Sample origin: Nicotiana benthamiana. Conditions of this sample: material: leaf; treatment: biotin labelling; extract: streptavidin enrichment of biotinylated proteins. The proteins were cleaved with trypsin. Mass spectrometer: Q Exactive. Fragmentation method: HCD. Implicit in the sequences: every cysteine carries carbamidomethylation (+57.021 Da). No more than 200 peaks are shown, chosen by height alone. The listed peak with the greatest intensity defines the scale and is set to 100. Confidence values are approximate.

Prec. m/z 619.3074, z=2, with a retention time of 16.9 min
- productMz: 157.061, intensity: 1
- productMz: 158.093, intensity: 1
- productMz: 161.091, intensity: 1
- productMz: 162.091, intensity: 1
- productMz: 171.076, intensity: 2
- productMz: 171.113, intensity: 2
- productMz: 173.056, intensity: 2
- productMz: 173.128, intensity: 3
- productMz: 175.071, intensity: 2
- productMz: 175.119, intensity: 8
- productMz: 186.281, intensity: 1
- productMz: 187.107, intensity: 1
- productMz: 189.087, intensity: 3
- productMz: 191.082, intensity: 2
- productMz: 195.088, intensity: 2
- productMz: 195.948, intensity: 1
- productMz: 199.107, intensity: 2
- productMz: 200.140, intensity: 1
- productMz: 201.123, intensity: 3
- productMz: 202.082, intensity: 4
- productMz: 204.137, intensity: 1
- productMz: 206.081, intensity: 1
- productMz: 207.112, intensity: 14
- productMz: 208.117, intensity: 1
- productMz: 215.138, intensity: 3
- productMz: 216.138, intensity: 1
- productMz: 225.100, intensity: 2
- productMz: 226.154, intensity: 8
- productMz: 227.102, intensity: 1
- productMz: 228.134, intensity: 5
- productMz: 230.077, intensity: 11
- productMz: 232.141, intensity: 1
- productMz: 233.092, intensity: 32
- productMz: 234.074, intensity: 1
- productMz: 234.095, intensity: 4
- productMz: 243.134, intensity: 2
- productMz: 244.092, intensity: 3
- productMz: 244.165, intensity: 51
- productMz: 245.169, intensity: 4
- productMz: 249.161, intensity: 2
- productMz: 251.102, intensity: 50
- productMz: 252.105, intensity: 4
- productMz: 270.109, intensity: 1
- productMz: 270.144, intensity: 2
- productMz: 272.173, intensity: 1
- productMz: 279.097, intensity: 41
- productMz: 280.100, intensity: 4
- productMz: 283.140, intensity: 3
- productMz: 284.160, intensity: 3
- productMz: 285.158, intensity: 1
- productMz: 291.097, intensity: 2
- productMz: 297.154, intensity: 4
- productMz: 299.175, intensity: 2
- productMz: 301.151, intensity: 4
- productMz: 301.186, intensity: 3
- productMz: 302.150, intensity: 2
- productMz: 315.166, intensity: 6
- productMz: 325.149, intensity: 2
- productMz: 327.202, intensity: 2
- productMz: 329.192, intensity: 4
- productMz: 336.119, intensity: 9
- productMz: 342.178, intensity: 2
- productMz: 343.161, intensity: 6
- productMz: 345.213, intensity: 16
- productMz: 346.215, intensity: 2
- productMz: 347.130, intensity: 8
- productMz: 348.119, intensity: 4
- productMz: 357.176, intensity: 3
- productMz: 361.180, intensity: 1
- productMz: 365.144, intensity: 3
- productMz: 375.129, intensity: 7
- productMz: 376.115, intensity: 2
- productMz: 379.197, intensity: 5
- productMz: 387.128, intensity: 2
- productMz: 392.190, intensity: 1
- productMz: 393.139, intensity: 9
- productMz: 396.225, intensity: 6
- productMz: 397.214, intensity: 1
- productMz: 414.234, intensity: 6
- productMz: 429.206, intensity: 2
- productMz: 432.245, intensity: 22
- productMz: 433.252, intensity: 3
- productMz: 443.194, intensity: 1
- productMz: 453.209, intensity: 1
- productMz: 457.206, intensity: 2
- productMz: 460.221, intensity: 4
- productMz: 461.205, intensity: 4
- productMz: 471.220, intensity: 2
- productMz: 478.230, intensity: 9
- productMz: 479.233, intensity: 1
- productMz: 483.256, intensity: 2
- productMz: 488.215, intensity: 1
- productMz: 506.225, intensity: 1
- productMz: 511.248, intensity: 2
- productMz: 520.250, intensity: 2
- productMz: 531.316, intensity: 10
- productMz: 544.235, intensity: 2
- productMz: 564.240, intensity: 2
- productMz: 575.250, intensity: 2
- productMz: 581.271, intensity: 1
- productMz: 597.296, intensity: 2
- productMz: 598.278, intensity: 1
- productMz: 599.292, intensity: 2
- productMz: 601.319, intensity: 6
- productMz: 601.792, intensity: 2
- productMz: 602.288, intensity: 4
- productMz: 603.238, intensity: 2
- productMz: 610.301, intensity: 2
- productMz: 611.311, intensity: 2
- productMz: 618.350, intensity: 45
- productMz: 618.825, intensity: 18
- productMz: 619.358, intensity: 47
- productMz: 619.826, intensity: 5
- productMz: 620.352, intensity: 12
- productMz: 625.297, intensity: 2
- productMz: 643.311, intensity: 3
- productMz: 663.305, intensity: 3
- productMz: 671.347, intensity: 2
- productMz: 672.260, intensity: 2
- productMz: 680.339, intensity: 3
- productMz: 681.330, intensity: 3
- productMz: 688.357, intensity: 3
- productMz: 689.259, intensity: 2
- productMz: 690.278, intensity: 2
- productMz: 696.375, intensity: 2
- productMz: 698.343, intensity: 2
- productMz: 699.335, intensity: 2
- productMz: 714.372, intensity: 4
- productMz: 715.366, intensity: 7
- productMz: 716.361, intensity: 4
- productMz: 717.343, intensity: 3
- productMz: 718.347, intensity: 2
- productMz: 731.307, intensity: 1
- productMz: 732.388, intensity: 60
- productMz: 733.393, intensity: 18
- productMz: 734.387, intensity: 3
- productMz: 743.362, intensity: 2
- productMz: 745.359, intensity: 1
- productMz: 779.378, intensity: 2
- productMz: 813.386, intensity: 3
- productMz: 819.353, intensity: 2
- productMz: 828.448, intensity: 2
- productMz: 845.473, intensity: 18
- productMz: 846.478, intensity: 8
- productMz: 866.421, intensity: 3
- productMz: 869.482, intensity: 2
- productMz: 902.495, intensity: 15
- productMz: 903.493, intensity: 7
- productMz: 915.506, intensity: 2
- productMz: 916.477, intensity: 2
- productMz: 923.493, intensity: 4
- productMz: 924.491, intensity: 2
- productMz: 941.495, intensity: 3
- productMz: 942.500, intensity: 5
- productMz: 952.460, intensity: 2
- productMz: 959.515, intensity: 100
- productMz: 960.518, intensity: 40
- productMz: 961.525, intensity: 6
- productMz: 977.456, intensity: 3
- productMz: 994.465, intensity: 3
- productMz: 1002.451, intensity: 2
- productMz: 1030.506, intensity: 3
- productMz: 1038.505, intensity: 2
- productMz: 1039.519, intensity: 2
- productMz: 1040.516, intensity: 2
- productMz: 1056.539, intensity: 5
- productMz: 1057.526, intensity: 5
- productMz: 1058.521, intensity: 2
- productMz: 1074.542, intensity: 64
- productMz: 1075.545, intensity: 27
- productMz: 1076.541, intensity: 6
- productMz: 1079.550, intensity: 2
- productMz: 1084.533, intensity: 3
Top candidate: YDGGLNSVSTPK
Estimated probability: 0.99
PTMs: none; Elemental formula: C53H84N14O20; Precursor error: +1.3 ppm; Matched intensity: 63%; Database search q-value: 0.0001; From protein: Uncharacterized protein LOC104236994 (LOC104236994, A0A1U7XEQ7); Neutral mass: 1236.600 Da; Order not fixed by the main ion series: N6-S7, P11-K12
Ions assigned: y2+ = 244.165; y3+ = 345.213; y4+ = 432.245; y5+ = 531.316; y7+ = 732.388; y8+ = 845.473; y9+ = 902.495; y10+ = 959.515; y11+ = 1074.542; b2+ = 279.097; b3+ = 336.119; b4+ = 393.139; b5+ = 506.225; y2-H2O+ = 226.154; y3-H2O+ = 327.202; y4-H2O+ = 414.234; y6-NH3+ = 601.319; y7-H2O+ = 714.372; y7-NH3+ = 715.366; y8-NH3+ = 828.448; y11-H2O+ = 1056.539; b4-H2O+ = 375.129; b5-H2O+ = 488.215; b6-NH3+ = 603.238; b7-NH3+ = 690.278; a2+ = 251.102; a4+ = 365.144; a5+ = 478.230; precursor-H2O++ = 610.301; internal ST-CO = 161.091; internal ST-H2O = 171.076; internal GL = 171.113; internal DG = 173.056; internal SV = 187.107; internal ST = 189.087; internal TP = 199.107; internal LN-CO = 200.140; internal NS = 202.082; internal LN = 228.134; internal DGG = 230.077; internal NSV-H2O = 283.140; internal LNS-H2O = 297.154; internal NSV = 301.151; internal LNS = 315.166; internal GGLN = 342.178; internal DGGL = 343.161; y2+ 13C = 245.169; a2+ 13C = 252.105; b2+ 13C = 280.100; y3+ 13C = 346.215; y4+ 13C = 433.252; a5+ 13C = 479.233; y7+ 13C = 733.393; y8+ 13C = 846.478; y9+ 13C = 903.493; y10+ 13C = 960.518; y10+ 13C2 = 961.525; y11+ 13C = 1075.545; y11+ 13C2 = 1076.541